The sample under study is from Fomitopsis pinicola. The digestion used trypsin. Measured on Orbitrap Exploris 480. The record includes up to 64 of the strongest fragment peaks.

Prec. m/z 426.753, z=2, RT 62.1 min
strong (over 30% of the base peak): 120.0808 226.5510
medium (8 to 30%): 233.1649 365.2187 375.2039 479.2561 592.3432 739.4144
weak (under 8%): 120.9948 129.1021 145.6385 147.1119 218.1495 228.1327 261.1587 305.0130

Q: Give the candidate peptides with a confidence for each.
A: LFINFAK (confidence 99%)

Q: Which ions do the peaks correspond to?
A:
120.0808  immonium F
129.1021  y1-H2O
147.1119  y1
218.1495  y2
228.1327  int IN
233.1649  a2
261.1587  b2
365.2187  y3
375.2039  int FIN
479.2561  y4
592.3432  y5
739.4144  y6

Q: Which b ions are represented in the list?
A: b2.

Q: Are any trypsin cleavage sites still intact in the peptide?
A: No, none.